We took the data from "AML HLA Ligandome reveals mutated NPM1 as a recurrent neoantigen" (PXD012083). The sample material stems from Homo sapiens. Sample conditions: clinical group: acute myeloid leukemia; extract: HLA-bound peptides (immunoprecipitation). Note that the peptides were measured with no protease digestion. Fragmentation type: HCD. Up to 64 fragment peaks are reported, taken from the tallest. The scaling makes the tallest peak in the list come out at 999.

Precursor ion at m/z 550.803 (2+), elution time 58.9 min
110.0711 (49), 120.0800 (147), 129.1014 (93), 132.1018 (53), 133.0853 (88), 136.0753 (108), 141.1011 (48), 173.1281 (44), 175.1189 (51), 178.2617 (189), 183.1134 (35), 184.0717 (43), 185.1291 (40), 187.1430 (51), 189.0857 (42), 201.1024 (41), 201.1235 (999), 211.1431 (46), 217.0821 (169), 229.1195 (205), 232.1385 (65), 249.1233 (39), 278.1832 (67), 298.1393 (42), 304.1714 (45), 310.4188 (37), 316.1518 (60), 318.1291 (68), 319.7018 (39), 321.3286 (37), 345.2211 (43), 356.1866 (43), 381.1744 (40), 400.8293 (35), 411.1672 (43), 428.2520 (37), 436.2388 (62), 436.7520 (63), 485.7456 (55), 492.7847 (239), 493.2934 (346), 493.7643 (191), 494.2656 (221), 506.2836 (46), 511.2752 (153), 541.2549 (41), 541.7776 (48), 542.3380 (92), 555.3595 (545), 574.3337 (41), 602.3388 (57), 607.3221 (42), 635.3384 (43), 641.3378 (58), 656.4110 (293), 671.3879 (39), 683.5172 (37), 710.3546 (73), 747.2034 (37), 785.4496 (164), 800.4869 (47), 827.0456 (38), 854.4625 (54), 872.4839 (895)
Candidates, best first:
1. DISETPIIGR (near certain)
Modifications: none
Protein: Protein furry homolog (FRY, Q5TBA9)
Location: 2333-2342
Taxon: Homo sapiens
Precursor neutral mass: 1099.591 Da
Peak assignments: y1 at 175.1189; internal-SE-CO at 189.0857; a2 at 201.1235; internal-PI at 211.1431; internal-SE at 217.0821; b2 at 229.1195; y2 at 232.1385; y5²⁺ at 278.1832; b3-H2O at 298.1393; b3 at 316.1518; internal-SET at 318.1291; y6-H2O²⁺ at 319.7018; y3 at 345.2211; y8²⁺ at 436.7520; y9²⁺ at 493.2934; y5 at 555.3595; y6 at 656.4110; y7 at 785.4496; y8-H2O at 854.4625; y8 at 872.4839